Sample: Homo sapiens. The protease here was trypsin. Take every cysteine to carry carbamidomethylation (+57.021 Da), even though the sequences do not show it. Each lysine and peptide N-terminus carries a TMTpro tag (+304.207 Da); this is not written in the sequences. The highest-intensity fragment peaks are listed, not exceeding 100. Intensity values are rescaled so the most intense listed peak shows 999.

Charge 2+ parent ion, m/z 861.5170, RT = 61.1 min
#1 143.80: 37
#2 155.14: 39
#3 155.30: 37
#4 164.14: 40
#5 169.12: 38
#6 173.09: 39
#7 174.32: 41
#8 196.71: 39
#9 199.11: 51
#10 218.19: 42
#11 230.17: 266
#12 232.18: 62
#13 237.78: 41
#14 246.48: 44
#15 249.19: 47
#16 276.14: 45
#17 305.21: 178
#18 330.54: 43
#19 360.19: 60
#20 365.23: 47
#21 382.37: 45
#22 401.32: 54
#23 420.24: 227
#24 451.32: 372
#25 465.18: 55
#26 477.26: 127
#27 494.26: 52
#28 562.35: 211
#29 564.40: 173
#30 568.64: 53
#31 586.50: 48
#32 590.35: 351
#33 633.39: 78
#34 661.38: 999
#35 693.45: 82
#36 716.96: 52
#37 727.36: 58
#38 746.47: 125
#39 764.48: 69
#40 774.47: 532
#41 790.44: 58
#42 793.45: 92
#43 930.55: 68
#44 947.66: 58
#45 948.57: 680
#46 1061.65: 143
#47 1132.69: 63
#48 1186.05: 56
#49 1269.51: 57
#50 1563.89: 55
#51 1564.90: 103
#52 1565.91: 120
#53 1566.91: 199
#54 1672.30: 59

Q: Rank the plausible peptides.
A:
1. DGLALPSAELK	0.99

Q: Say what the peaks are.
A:
* 305.21 = whole tag
* 420.24 = b1
* 451.32 = y1
* 477.26 = b2
* 562.35 = a3
* 564.40 = y2
* 590.35 = b3
* 633.39 = a4
* 661.38 = b4
* 693.45 = y3
* 746.47 = y4-H2O
* 764.48 = y4
* 774.47 = b5
* 930.55 = y6-H2O
* 948.57 = y6
* 1061.65 = y7
* 1132.69 = y8

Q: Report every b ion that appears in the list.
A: b1, b2, b3, b4 and b5.

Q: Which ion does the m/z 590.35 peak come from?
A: m/z 590.35: b3, the first 3 residues (DGL), charge 1+.

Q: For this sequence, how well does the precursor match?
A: With a calculated m/z of 861.5183, the error comes to -1.5 ppm.

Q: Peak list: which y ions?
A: y1, y2, y3, y4, y6, y7 and y8.